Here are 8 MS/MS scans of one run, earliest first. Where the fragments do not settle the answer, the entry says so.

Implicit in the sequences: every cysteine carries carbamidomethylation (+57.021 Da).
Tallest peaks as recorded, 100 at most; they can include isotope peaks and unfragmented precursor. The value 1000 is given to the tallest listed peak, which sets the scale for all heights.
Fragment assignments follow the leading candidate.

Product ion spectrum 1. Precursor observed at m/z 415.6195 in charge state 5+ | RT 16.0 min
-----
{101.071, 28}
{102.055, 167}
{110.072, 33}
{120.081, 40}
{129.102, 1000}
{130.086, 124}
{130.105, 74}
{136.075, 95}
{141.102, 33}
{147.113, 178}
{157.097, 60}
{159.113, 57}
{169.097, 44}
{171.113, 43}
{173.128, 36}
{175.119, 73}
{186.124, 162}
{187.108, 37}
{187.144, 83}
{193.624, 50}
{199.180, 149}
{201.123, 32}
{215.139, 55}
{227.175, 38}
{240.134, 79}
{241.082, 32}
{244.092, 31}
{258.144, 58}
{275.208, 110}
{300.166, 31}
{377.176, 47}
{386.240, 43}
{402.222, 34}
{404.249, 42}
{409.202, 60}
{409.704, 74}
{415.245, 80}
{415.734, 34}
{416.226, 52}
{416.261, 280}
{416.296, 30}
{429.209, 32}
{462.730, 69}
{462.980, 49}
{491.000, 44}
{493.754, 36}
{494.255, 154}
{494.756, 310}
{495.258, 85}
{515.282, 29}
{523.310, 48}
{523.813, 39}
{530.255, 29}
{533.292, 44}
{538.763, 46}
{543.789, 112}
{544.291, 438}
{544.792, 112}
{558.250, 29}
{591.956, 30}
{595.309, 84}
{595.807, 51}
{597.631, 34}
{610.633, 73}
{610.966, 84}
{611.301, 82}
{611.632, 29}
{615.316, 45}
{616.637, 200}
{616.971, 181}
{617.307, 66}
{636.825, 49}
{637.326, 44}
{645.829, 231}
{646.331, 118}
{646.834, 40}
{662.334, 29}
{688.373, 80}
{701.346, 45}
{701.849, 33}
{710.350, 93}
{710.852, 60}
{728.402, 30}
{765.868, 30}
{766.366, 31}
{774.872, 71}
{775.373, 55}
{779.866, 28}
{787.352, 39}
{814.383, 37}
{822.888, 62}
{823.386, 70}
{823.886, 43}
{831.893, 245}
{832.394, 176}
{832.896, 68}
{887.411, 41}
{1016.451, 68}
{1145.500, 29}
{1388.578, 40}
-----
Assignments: 102.055 (E immonium); 129.102 (y1-18); 130.086 (y1-17); 130.105 (y1-18 M+1); 136.075 (Y immonium); 147.113 (y1); 171.113 (b2); 193.624 (b4(2+)); 240.134 (b3-18); 258.144 (b3); 386.240 (b4); 494.255 (b9(2+)); 494.756 (b9(2+) M+1); 495.258 (b9(2+) M+2); 515.282 (b5)
Peptide matches:
1) IGSKENTKEGLAELYEYK as its M+2 isotope (prob. 80%)

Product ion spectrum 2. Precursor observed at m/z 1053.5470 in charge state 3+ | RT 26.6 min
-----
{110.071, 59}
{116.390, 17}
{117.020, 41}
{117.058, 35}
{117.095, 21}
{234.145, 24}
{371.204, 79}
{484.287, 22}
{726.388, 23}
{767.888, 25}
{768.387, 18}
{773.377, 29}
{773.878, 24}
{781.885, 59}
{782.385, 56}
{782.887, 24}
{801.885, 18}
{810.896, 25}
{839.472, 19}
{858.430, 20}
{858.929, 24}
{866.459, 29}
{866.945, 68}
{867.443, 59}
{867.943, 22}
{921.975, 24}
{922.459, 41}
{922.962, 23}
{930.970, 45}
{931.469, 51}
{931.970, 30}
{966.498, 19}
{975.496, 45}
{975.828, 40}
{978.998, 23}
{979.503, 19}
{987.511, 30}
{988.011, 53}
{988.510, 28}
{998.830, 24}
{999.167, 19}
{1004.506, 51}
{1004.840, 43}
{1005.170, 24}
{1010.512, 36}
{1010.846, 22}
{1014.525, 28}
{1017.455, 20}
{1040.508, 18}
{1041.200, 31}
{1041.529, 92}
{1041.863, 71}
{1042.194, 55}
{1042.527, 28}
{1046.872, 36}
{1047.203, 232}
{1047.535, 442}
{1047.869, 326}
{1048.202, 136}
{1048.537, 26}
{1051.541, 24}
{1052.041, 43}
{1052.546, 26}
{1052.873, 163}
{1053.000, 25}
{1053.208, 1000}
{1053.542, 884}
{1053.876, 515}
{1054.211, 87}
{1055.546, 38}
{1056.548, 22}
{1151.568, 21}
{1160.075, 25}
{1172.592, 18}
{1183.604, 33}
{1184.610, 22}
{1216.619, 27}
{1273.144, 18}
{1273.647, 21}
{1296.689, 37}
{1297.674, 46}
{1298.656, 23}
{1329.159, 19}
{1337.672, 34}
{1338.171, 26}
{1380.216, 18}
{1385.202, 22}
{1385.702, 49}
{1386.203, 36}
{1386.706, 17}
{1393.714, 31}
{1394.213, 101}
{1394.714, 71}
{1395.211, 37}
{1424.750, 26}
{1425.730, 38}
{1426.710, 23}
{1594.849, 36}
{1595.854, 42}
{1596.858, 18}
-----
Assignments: 110.071 (H immonium); 234.145 (y2); 371.204 (y3); 484.287 (y4); 726.388 (y6); 773.377 (b12-17(2+)); 773.878 (b12-17(2+) M+1); 781.885 (b12(2+)); 782.385 (b12(2+) M+1); 782.887 (b12(2+) M+2); 801.885 (b13-17(2+)); 839.472 (y7); 858.430 (b14-17(2+)); 858.929 (b14-17(2+) M+1); 866.459 (y15(2+)); 866.945 (b14(2+)); 867.443 (b14(2+) M+1); 867.943 (b14(2+) M+2); 922.459 (b15-17(2+)); 922.962 (b15-17(2+) M+1); 930.970 (b15(2+)); 931.469 (b15(2+) M+1); 931.970 (b15(2+) M+2); 978.998 (b16-17(2+)); 979.503 (b16-17(2+) M+1); 987.511 (b16(2+)); 988.011 (b16(2+) M+1); 988.510 (b16(2+) M+2); 1040.508 (b8); 1046.872 (precursor-18(3+)); 1047.203 (precursor-17(3+)); 1047.535 (precursor-17(3+) M+1); 1047.869 (precursor-17(3+) M+2); 1048.202 (precursor-17(3+) M+3); 1051.541 (b17(2+)); 1052.041 (b17(2+) M+1); 1052.546 (b17(2+) M+2); 1052.873 (precursor(3+)); 1053.208 (precursor(3+) M+1); 1053.542 (precursor(3+) M+2); 1053.876 (precursor(3+) M+3); 1055.546 (y9); 1056.548 (y9 M+1); 1151.568 (b9-17); 1183.604 (y10); 1184.610 (y10 M+1); 1273.144 (b21(2+)); 1273.647 (b21(2+) M+1); 1296.689 (y11); 1385.202 (b23-17(2+)); 1385.702 (y23-17(2+)); 1386.203 (y23-17(2+) M+1); 1386.706 (y23-17(2+) M+2); 1393.714 (b23(2+)); 1394.213 (y23(2+)); 1394.714 (y23(2+) M+1); 1395.211 (y23(2+) M+2); 1424.750 (y12); 1594.849 (y14); 1595.854 (y14 M+1); 1596.858 (y14 M+2)
Peptide matches:
1) QLQQQREEKEQHGLQLQSEINQLHSK as its M+2 isotope (prob. 99%)
Protein: Early endosome antigen 1 (EEA1, Q15075)

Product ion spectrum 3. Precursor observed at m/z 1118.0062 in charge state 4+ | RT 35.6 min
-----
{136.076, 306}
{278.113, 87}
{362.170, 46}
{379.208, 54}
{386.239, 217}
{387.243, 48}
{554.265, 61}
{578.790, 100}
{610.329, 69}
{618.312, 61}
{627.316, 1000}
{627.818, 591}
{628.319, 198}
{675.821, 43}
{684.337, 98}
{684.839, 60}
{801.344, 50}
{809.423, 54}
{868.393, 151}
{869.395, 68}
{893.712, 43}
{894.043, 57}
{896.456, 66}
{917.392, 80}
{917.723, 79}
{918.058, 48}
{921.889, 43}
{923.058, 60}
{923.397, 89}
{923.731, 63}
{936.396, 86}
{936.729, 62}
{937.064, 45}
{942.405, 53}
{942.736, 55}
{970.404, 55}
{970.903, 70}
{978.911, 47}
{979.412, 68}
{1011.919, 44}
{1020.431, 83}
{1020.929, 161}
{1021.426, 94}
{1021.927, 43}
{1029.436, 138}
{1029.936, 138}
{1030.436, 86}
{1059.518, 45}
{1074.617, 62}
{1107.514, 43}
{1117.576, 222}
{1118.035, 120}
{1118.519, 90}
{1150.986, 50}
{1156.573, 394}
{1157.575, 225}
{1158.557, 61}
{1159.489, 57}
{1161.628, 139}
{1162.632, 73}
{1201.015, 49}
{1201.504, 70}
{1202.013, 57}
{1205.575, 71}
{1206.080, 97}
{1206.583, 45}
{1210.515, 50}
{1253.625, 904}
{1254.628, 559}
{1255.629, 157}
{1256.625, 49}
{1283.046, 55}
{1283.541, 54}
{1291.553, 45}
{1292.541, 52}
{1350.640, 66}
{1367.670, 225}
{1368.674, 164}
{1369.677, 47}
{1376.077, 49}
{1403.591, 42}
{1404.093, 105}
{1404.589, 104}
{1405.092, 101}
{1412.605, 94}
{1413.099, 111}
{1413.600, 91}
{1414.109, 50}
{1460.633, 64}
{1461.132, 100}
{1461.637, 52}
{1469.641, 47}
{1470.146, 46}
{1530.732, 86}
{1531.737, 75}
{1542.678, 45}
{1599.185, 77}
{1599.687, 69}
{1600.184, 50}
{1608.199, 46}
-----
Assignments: 136.076 (Y immonium); 278.113 (int(YN)); 362.170 (int(TPY)); 379.208 (b3); 386.239 (y4); 387.243 (y4 M+1); 578.790 (y11(2+)); 610.329 (y6); 618.312 (y12-18(2+)); 627.316 (y12(2+)); 627.818 (y12(2+) M+1); 628.319 (y12(2+) M+2); 675.821 (y13-17(2+)); 684.337 (y13(2+)); 684.839 (y13(2+) M+1); 809.423 (y8); 896.456 (y9); 921.889 (b15(2+)); 923.058 (b23(3+)); 923.397 (b23(3+) M+1); 923.731 (b23(3+) M+2); 970.404 (b16-17(2+)); 970.903 (b16-17(2+) M+1); 978.911 (b16(2+)); 979.412 (b16(2+) M+1); 1020.431 (b17-18(2+)); 1020.929 (b17-17(2+)); 1021.426 (b17-17(2+) M+1); 1021.927 (b17-17(2+) M+2); 1029.436 (b17(2+)); 1029.936 (b17(2+) M+1); 1030.436 (b17(2+) M+2); 1059.518 (y10); 1150.986 (b19-17(2+)); 1156.573 (y11); 1157.575 (y11 M+1); 1159.489 (b19(2+)); 1201.015 (b20-18(2+)); 1205.575 (y22(2+)); 1206.080 (y22(2+) M+1); 1206.583 (y22(2+) M+2); 1253.625 (y12); 1254.628 (y12 M+1); 1255.629 (y12 M+2); 1256.625 (y12 M+3); 1291.553 (b21(2+)); 1350.640 (y13-17); 1367.670 (y13); 1368.674 (y13 M+1); 1369.677 (y13 M+2); 1403.591 (b24-18(2+)); 1404.093 (b24-17(2+)); 1404.589 (b24-17(2+) M+1); 1405.092 (b24-17(2+) M+2); 1412.605 (b24(2+)); 1413.099 (b24(2+) M+1); 1413.600 (b24(2+) M+2); 1414.109 (b24(2+) M+3); 1460.633 (b25-17(2+)); 1461.132 (b25-17(2+) M+1); 1461.637 (b25-17(2+) M+2); 1530.732 (y14); 1531.737 (y14 M+1); 1599.185 (b27-17(2+)); 1599.687 (b27-17(2+) M+1); 1600.184 (b27-17(2+) M+2)
Peptide matches:
1) QIHMVHKPDDDTDM(ox)YNTPYTYNAGLYNPPYSAQSHPAAK as its M+2 isotope (prob. 70%)
2) QIHMVHKPDDDTDM(ox)YNTPYTYN(deam)AGLYNPPYSAQSHPAAK as its M+1 isotope (prob. 25%)
Either deamidation, or the instrument picked a heavier isotope.
Protein: Sorbin and SH3 domain-containing protein 2 (SORBS2, O94875)

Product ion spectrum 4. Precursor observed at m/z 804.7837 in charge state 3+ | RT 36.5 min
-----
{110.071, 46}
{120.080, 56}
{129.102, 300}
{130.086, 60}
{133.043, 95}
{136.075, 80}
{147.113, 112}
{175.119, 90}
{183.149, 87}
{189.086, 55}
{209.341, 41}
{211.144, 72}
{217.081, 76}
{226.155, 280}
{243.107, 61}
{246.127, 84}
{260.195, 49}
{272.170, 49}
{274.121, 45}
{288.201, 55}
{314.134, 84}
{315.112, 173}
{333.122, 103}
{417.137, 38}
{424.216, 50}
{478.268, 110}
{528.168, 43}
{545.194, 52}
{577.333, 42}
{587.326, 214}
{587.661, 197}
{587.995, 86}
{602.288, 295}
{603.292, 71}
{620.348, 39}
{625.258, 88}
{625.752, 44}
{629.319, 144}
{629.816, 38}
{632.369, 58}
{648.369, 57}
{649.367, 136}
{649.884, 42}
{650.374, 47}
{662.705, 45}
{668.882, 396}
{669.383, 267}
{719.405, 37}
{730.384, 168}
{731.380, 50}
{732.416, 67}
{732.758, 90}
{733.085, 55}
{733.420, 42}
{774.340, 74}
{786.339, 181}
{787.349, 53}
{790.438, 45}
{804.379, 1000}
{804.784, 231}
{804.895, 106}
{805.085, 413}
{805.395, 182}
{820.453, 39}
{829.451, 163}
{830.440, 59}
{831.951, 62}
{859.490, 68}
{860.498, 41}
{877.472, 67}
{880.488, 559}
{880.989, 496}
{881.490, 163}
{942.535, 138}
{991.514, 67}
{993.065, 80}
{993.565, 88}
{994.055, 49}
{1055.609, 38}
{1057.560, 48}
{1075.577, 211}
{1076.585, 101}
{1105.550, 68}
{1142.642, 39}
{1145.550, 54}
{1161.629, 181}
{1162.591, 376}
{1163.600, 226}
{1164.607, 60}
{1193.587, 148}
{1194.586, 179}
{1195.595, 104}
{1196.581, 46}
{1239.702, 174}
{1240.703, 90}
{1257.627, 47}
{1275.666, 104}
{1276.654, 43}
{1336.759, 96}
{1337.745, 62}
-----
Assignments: 175.119 (y1); 189.086 (a2); 217.081 (b2); 314.134 (b3); 424.216 (int(PPASA)); 602.288 (y5); 603.292 (y5 M+1); 668.882 (y12(2+)); 669.383 (y12(2+) M+1); 730.384 (y6); 829.451 (y7); 880.488 (y17(2+)); 880.989 (y17(2+) M+1); 881.490 (y17(2+) M+2); 942.535 (y8); 993.065 (y19(2+)); 993.565 (y19(2+) M+1); 1055.609 (y9); 1057.560 (b11-18); 1075.577 (b11); 1076.585 (b11 M+1); 1142.642 (y10); 1239.702 (y11); 1240.703 (y11 M+1); 1336.759 (y12)
Peptide matches:
1) SEPLPKPPASAPPSILVKPENSR as its M+1 isotope (prob. 99%)
Protein: E3 ubiquitin-protein ligase SH3RF2 (SH3RF2, Q8TEC5)

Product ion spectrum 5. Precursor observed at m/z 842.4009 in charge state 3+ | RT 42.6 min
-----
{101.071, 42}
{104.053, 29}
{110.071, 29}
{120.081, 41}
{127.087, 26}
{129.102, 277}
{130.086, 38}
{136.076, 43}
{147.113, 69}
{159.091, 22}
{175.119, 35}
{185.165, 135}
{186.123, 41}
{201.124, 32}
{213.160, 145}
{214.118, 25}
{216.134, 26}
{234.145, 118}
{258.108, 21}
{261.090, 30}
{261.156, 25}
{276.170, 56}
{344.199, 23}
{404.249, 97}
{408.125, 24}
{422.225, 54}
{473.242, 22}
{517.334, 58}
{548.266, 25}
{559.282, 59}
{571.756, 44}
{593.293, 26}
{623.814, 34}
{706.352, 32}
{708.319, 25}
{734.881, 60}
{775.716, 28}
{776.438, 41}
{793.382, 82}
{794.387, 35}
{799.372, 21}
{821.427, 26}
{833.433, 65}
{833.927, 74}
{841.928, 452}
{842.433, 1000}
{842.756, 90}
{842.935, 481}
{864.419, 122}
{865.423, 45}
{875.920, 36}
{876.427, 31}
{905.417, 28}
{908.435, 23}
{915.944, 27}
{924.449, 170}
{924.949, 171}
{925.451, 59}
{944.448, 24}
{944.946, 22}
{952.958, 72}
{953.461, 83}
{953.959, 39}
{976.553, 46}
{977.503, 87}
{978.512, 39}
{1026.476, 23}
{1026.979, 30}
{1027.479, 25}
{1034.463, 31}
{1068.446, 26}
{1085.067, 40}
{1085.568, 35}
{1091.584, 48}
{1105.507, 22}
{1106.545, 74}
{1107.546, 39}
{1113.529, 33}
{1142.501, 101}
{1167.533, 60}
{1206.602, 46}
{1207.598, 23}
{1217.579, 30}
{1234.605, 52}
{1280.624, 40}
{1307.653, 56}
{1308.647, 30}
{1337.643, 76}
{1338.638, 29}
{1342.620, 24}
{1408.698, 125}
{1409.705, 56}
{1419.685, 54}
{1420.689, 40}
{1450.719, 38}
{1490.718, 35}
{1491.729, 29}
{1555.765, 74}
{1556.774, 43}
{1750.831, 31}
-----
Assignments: 101.071 (Q immonium); 104.053 (M immonium); 110.071 (H immonium); 120.081 (F immonium); 129.102 (y1-18); 130.086 (y1-17); 136.076 (Y immonium); 147.113 (y1); 185.165 (a2); 213.160 (b2); 216.134 (y2-18); 234.145 (y2); 258.108 (int(QE)); 261.090 (int(ME)); 344.199 (b3); 408.125 (int(MEM(ox))); 422.225 (y4); 473.242 (b4); 559.282 (y5); 706.352 (y6); 793.382 (y7); 794.387 (y7 M+1); 864.419 (y8); 865.423 (y8 M+1); 875.920 (y16(2+)); 876.427 (y16(2+) M+1); 924.449 (y17(2+)); 924.949 (y17(2+) M+1); 925.451 (y17(2+) M+2); 944.448 (y18-17(2+)); 944.946 (y18-17(2+) M+1); 952.958 (y18(2+)); 953.461 (y18(2+) M+1); 953.959 (y18(2+) M+2); 977.503 (y9); 978.512 (y9 M+1); 1026.476 (y19(2+)); 1026.979 (y19(2+) M+1); 1027.479 (y19(2+) M+2); 1034.463 (b9); 1105.507 (b10); 1106.545 (y10); 1107.546 (y10 M+1); 1217.579 (y11-17); 1234.605 (y11); 1419.685 (y13); 1420.689 (y13 M+1); 1490.718 (y14); 1491.729 (y14 M+1); 1750.831 (y16)
Peptide matches:
1) VLMEM(ox)GPPYAGQQELASFHSTSK as its M+1 isotope (prob. 99%)
Protein: Alanine aminotransferase 1 (GPT, P24298)

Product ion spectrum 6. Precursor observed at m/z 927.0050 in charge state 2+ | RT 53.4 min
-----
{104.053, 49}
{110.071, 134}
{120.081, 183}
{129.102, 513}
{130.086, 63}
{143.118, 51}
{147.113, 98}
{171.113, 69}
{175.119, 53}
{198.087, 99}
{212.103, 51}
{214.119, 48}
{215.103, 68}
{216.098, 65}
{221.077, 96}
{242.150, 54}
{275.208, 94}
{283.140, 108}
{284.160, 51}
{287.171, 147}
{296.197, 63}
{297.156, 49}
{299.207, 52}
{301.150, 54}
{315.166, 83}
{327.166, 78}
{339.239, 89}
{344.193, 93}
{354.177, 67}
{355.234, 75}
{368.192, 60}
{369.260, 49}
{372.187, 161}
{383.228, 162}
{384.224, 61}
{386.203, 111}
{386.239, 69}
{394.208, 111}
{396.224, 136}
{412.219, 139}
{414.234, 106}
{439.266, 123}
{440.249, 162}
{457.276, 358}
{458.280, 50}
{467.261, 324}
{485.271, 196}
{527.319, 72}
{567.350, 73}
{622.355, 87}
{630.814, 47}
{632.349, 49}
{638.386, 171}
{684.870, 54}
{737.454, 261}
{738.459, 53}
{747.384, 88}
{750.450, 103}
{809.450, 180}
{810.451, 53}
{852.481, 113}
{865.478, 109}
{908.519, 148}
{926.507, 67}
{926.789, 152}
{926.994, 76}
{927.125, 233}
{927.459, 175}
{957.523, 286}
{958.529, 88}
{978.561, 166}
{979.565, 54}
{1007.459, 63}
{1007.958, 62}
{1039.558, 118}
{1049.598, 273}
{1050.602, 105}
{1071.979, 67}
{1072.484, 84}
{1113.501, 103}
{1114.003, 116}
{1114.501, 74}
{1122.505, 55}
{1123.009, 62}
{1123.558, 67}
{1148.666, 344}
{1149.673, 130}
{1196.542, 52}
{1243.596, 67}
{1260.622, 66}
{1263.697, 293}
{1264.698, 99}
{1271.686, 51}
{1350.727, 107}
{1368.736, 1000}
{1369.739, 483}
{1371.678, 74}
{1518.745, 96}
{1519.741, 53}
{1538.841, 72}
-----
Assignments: 198.087 (b3-18); 212.103 (int(PGG)); 214.119 (int(GVG)); 216.098 (b3); 221.077 (y2); 287.171 (a4); 297.156 (b4-18); 301.150 (int(SGVG)); 315.166 (b4); 339.239 (int(PIK)); 344.193 (a5); 354.177 (b5-18); 372.187 (b5); 412.219 (int(PGGSL)); 457.276 (a6); 458.280 (a6 M+1); 467.261 (b6-18); 485.271 (b6); 567.350 (int(PIKDL)); 638.386 (int(PIKDLA)); 684.870 (y14(2+)); 747.384 (y7); 865.478 (b19-18(2+)); 957.523 (y9); 958.529 (y9 M+1); 1271.686 (y13); 1350.727 (y14-18); 1368.736 (y14); 1369.739 (y14 M+1); 1538.841 (y16)
Peptide matches:
1) ASGVGLPGGSLPIKDLAVDS (prob. 99%)
Protein: LIM domain-binding protein 3 (LDB3, O75112)

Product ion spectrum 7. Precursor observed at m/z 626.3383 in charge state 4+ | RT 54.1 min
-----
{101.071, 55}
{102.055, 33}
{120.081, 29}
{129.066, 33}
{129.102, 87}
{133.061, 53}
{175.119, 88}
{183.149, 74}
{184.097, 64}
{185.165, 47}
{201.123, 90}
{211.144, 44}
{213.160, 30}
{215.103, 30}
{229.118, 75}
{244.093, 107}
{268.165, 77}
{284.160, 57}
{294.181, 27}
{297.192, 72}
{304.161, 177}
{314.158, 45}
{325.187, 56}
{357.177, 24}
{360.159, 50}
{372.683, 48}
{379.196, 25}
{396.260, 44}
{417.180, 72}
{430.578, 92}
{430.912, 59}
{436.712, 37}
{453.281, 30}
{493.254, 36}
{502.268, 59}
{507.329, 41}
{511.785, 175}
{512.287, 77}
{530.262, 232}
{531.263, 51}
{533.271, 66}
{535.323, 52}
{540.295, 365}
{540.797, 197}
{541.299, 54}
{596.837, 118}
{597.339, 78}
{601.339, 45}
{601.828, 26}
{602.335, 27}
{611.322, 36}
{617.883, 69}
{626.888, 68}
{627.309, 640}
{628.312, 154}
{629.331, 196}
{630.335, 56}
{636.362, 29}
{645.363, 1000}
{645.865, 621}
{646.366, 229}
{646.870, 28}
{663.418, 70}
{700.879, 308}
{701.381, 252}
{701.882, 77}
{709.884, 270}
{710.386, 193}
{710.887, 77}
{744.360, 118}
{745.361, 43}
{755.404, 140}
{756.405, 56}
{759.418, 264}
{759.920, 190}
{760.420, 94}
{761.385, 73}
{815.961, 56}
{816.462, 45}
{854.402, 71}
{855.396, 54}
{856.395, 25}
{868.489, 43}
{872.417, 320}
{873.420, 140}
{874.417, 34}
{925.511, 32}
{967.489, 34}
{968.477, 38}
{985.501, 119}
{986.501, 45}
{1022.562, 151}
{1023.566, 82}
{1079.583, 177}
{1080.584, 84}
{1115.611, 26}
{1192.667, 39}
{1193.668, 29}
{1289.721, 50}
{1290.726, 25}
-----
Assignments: 101.071 (Q immonium); 102.055 (E immonium); 175.119 (y1); 183.149 (int(PL-28)); 185.165 (int(LV-28)); 201.123 (a1); 211.144 (int(PL)); 213.160 (int(LV)); 215.103 (int(VD)); 229.118 (int(VE)); 244.093 (int(DQ)); 268.165 (int(PLG)); 304.161 (y2); 314.158 (y5(2+)); 325.187 (int(LGPG)); 357.177 (int(DQL)); 360.159 (b2); 372.683 (b6(2+)); 396.260 (int(PGLK)); 417.180 (b3); 430.578 (y12(3+)); 430.912 (y12(3+) M+1); 436.712 (b7(2+)); 493.254 (b8(2+)); 502.268 (a4); 511.785 (y9(2+)); 512.287 (y9(2+) M+1); 530.262 (b4); 531.263 (b4 M+1); 535.323 (int(PLGPGL)); 540.295 (y10(2+)); 540.797 (y10(2+) M+1); 541.299 (y10(2+) M+2); 596.837 (y11(2+)); 597.339 (y11(2+) M+1); 601.339 (a5); 611.322 (b5-18); 629.331 (b5); 630.335 (b5 M+1); 636.362 (y12-18(2+)); 645.363 (y12(2+)); 645.865 (y12(2+) M+1); 646.366 (y12(2+) M+2); 646.870 (y12(2+) M+3); 700.879 (y13-18(2+)); 701.381 (y13-18(2+) M+1); 701.882 (y13-18(2+) M+2); 709.884 (y13(2+)); 710.386 (y13(2+) M+1); 710.887 (y13(2+) M+2); 744.360 (b6); 745.361 (b6 M+1); 755.404 (y6); 756.405 (y6 M+1); 759.418 (y14(2+)); 759.920 (y14(2+) M+1); 760.420 (y14(2+) M+2); 815.961 (y15(2+)); 816.462 (y15(2+) M+1); 854.402 (b7-18); 868.489 (y7); 872.417 (b7); 873.420 (b7 M+1); 874.417 (b7 M+2); 925.511 (y8); 967.489 (b8-18); 968.477 (b8-17); 985.501 (b8); 986.501 (b8 M+1); 1022.562 (y9); 1023.566 (y9 M+1); 1079.583 (y10); 1080.584 (y10 M+1); 1192.667 (y11); 1193.668 (y11 M+1); 1289.721 (y12); 1290.726 (y12 M+1)
Peptide matches:
1) K(succ)MGLVDQLVEPLGPGLKPPEER (prob. 45%)

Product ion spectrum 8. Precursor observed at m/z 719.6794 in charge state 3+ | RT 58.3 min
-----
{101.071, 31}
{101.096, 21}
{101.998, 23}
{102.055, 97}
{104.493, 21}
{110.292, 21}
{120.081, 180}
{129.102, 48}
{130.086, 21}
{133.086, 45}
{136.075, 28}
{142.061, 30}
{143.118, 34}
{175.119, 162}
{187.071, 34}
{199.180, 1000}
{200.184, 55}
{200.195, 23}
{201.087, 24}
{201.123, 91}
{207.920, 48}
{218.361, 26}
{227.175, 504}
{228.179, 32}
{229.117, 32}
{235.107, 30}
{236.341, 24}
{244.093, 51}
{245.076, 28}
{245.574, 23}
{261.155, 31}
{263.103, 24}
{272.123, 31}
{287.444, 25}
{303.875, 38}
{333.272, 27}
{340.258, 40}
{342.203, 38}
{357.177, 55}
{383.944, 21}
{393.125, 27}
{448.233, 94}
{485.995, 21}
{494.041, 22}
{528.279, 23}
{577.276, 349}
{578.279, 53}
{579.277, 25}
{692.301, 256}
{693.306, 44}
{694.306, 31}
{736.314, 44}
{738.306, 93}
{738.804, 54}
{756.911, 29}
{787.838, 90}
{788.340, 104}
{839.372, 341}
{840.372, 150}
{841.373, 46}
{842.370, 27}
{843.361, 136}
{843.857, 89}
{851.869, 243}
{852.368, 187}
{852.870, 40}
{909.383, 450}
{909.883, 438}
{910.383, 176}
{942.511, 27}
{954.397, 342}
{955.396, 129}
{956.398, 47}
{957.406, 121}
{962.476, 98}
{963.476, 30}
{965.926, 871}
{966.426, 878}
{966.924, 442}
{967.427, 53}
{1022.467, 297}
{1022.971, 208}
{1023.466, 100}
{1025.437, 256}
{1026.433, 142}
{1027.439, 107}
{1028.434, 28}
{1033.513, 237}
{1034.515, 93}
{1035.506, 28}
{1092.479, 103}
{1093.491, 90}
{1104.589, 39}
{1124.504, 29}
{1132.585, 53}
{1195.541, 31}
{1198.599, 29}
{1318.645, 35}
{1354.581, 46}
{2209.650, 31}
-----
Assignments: 101.071 (Q immonium); 102.055 (E immonium); 120.081 (F immonium); 175.119 (y1); 187.071 (int(AD)); 199.180 (a2); 200.184 (a2 M+1); 201.087 (int(EA)); 201.123 (int(LD-28)); 227.175 (b2); 228.179 (b2 M+1); 229.117 (int(LD)); 235.107 (int(DF-28)); 244.093 (int(DQ)); 245.076 (int(DE)); 263.103 (int(DF)); 340.258 (b3); 342.203 (int(LLD)); 357.177 (int(LDQ)); 448.233 (y3); 577.276 (y4); 578.279 (y4 M+1); 579.277 (y4 M+2); 692.301 (y5); 693.306 (y5 M+1); 694.306 (y5 M+2); 738.306 (y12(2+)); 738.804 (y12(2+) M+1); 787.838 (y13(2+)); 788.340 (y13(2+) M+1); 839.372 (y6); 840.372 (y6 M+1); 841.373 (y6 M+2); 842.370 (y6 M+3); 843.361 (y14-17(2+)); 843.857 (y14-17(2+) M+1); 851.869 (y14(2+)); 852.368 (y14(2+) M+1); 852.870 (y14(2+) M+2); 909.383 (y15(2+)); 909.883 (y15(2+) M+1); 910.383 (y15(2+) M+2); 954.397 (y7); 955.396 (y7 M+1); 956.398 (y7 M+2); 957.406 (y16-17(2+)); 962.476 (b8); 963.476 (b8 M+1); 965.926 (y16(2+)); 966.426 (y16(2+) M+1); 966.924 (y16(2+) M+2); 967.427 (y16(2+) M+3); 1022.467 (y17(2+)); 1022.971 (y17(2+) M+1); 1023.466 (y17(2+) M+2); 1025.437 (y8); 1026.433 (y8 M+1); 1027.439 (y8 M+2); 1028.434 (y8 M+3); 1033.513 (b9); 1034.515 (b9 M+1); 1104.589 (a10); 1124.504 (y9); 1132.585 (b10); 1195.541 (y10); 1318.645 (b12)
Peptide matches:
1) ILLDQVEEAVADFDECIR and a sodium ion in place of a proton (+21.982 Da), position not fixed by the fragments (prob. 90%)
Protein: Mitochondrial import receptor subunit TOM70 (TOMM70, O94826)

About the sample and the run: The sample analysed here came from Homo sapiens. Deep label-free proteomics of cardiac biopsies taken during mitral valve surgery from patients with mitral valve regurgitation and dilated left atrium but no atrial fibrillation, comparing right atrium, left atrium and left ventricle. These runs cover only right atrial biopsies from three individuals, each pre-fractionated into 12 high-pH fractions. The sample: material: right atrium biopsy; clinical group: mitral valve regurgitation; fraction: 9. Digestion: trypsin. The instrument in this experiment was Q Exactive; ions were fragmented by HCD.